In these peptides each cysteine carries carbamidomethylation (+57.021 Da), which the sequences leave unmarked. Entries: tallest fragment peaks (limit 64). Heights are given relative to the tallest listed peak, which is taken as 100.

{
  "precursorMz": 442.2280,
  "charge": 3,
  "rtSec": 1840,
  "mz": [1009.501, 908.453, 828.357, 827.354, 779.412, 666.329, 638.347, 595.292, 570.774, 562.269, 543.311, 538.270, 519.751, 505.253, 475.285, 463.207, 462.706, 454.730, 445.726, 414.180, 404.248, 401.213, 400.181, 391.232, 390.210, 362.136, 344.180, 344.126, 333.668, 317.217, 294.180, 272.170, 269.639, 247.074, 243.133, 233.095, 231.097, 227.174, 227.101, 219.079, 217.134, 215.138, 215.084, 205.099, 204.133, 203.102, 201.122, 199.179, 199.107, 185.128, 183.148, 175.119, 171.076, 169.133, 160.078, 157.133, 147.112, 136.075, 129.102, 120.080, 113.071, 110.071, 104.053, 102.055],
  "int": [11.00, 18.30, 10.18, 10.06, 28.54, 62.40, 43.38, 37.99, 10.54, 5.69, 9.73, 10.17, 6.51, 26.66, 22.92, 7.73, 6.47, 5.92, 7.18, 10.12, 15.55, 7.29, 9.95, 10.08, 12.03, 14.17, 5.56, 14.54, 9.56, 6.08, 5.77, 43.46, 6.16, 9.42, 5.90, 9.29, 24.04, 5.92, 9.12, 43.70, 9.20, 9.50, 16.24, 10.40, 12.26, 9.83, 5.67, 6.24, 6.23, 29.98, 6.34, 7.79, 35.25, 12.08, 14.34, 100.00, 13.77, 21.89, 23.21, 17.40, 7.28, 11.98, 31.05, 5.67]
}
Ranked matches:
1) ALMTEIAGHEPR - 0.99
Formula: C56H93N17O18S
Calculated mass: 1323.6605 Da
Explained intensity: 59%
Backbone bonds with an ion: 10 of 11
Source protein: Spectrin alpha chain, non-erythrocytic 1-like (LOC116308157, A0A6P8J9G7)
Position in protein: 831-842
Order taken from the database: A1-L2
Annotated peaks: 102.055: immonium E, 104.053: immonium M, 110.071: immonium H, 157.133: a2, 175.119: y1, 185.128: b2, 199.107: int. EP-CO, 203.102: int. TE-CO, 205.099: int. MT-CO, 215.084: int. MT-H2O, 215.138: int. EI-CO, 227.101: int. EP, 231.097: int. TE, 233.095: int. MT, 243.133: int. EI, 269.639: y4^2, 272.170: y2, 333.668: y6^2, 344.126: int. MTE-H2O, 344.180: int. TEI, 362.136: int. MTE, 390.210: y7^2, 401.213: y3, 445.726: y8-H2O^2, 454.730: y8^2, 505.253: y9^2, 538.270: y4, 570.774: y10^2, 595.292: y5, 666.329: y6, 779.412: y7, 908.453: y8, 1009.501: y9

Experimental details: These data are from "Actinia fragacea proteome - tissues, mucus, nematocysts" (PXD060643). Organism: Actinia fragacea. Experimental condition: extract: SDT buffer protein extract, trypsin digest. Protein digestion was performed with trypsin. Mass spectrometer used: Q Exactive HF.